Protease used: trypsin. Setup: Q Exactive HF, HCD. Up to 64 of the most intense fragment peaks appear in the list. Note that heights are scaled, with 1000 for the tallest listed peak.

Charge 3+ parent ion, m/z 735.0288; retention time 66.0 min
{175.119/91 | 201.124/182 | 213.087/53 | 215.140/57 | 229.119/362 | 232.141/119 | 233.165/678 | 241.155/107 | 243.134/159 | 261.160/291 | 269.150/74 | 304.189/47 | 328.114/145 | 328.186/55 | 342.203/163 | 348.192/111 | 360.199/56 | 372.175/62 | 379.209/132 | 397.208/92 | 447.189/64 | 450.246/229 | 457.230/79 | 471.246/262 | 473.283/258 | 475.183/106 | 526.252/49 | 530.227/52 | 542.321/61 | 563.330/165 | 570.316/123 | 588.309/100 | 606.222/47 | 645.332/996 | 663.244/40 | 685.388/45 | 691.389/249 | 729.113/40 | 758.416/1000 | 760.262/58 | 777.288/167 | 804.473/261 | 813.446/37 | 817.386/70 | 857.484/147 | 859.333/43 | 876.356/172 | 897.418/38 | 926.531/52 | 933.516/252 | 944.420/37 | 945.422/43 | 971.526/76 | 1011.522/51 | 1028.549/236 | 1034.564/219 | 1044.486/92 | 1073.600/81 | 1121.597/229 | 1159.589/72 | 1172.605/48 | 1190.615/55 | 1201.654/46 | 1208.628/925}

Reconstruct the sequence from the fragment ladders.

The precursor is at m/z 735.0288, its charge is 3+, and its neutral mass is 2202.065 Da.

For the y series, read from the C-terminus and start from water plus a proton (19.018):
y1 175.119: +156.101 = R
y3 360.199: +185.080 = perhaps A + N, or G + Q (order unknown)
y4 473.283: +113.084 = L/I
y5 588.309: +115.026 = D
y6 645.332: +57.023 = G
y7 758.416: +113.084 = L/I
y8 857.484: +99.068 = V
y9 971.526: +114.042 = N
y10 1028.549: +57.023 = G
y11 1159.589: +131.040 = M
MH+ minus the last y ion: 1043.48 = a stretch of undetermined residues

b series, N-terminal end first, starting from the mass of a proton (1.007):
b2 229.119: +228.112 = perhaps D + L/I, or E + V, or M + P (order unknown)
b3 342.203: +113.084 = L/I
b4 471.246: +129.043 = E
b5 570.316: +99.070 = V
b? 897.418: +327.102 = a stretch of undetermined residues
b? 1044.486: +147.068 = F

These singly charged ions give only part of the sequence: [228.112]LEV[327.102]FMGNVLGDL[185.080]R. Leu and Ile weigh the same, so both are written L.

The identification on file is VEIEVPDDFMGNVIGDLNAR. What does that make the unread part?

VE weighs 228.111, for the gap of 228.112.
PDD weighs 327.107, for the gap of 327.102.
NA weighs 185.080, for the gap of 185.080.
Its calculated mass is 2202.063 Da, and the precursor gives 2202.065.

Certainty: near certain
Peak annotations:
758.42  y7
645.33  y6
229.12  b2
471.25  b4
473.28  y4
1028.55  y10
201.12  a2
342.20  b3
243.13  int(EI)
857.48  y8
328.11  int(PDD)
570.32  b5
475.18  int(PDDF)
588.31  y5
1044.49  b9
175.12  y1
971.53  y9
1159.59  y11
817.39  y15²⁺
372.18  int(EIE)
542.32  a5
215.14  int(EI-CO)
360.20  y3
213.09  int(PD)
1011.52  y10-NH3
606.22  int(PDDFM)
663.24  int(PDDFMG)
897.42  b8
Looks chimeric with: FLSSTELQIAFGR (2+), giving y2 232.14, b2 261.16, b3 348.19, y3 379.21, y4 450.25, y5 563.33, y6 691.39, y7 804.47, y8 933.52, y9 1034.56, y10 1121.60, y11 1208.63